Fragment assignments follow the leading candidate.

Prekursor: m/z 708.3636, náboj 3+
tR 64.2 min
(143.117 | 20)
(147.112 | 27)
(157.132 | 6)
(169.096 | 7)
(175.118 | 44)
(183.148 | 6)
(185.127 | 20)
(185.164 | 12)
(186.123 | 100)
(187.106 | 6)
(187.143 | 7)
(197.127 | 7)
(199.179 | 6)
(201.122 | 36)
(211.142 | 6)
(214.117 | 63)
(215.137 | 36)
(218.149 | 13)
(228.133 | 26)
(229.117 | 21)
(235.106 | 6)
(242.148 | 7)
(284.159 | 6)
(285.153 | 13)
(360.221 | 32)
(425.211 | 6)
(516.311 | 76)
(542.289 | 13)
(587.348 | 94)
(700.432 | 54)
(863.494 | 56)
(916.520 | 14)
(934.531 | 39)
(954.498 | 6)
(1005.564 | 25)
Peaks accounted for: 147.112 is y1 +K, 218.149 is y2 +A, 360.221 is y4 +AA, 516.311 is y6 +GV, 587.348 is y7 +A, 700.432 is y8 +L, 863.494 is y9 +Y, 934.531 is y10 +A, 1005.564 is y11 +A, 214.117 is b2 +NV, 285.153 is b3 +A, 542.289 is b6 +SAV, 201.122 is y2-NH3, 425.211 is b5-H2O, 186.123 is a2, 157.132 is int(LA-CO), 185.127 is int(LA), 228.133 is int(AGV), 235.106 is int(AY), 242.148 is int(LAG)
Suggested sequence: NVASAVFADNEAAYLAGVAAAK (prob. 0.99)
Mods: none | Monoisotopic mass: 2122.0695 Da | Precursor error: -0.2 ppm | Bonds covered: 12 of 21 | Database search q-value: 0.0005 | Observed mass: 2122.069 Da

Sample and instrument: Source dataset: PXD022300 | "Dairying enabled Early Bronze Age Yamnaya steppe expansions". The sample: organism: Homo sapiens; material: dental calculus (ancient). The enzyme used for digestion was trypsin. The spectra were recorded on Q Exactive HF.